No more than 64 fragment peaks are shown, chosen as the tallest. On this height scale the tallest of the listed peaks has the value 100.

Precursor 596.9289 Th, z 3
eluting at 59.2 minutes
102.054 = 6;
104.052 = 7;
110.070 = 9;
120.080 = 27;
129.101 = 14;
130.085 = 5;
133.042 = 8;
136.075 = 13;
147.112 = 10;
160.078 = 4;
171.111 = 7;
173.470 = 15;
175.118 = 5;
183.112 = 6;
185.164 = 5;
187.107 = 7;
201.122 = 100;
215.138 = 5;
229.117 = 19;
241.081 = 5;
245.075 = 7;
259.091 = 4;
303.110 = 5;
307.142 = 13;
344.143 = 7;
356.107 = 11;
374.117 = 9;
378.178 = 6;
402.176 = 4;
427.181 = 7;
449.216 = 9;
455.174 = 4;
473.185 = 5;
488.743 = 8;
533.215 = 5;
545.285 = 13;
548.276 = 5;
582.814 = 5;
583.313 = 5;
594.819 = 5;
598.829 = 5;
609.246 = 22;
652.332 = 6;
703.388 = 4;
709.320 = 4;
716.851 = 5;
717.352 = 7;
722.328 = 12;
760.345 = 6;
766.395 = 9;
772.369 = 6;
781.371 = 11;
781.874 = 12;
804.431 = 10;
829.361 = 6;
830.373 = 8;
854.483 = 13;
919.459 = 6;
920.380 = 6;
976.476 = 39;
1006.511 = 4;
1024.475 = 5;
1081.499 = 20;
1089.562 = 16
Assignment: MTYHVQC[Carbamidomethyl]FLC[Carbamidomethyl]AAC[Carbamidomethyl]K
ID confidence: 99%
Other contenders: nothing close
PTMs: carbamidomethylation on C7, carbamidomethylation on C10 and carbamidomethylation on C13 | Share of listed intensity explained: 29% | Bond coverage: 10 of 13 | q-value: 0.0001 | Order not fixed by the main ion series: T2-H4, V5-Q6
Peak identities:
imm F 120.080
y5 609.246
y1-H2O 129.101
y2 307.142
imm Y 136.075
y6 722.328
y1 147.112
y4 449.216
imm H 110.070
imm C(cam) 133.042
imm M 104.052
y13²⁺ 829.361
y3 378.178
b6 760.345
b7 920.380
internal-C[Carbamidomethyl]AA 303.110
b4 533.215
y1-NH3 130.085
internal-TYH 402.176
Likely co-fragmented peptide: DLEEDVIGDTSGHFKK (3+, m/z 597.29): b2 229.117, y6 703.388, y7 804.431, y8 919.459, y9 976.476, y10 1089.562

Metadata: This sample is of Labeo rohita origin. Digested with trypsin. Fragment spectra were generated by HCD and measured on Orbitrap Fusion.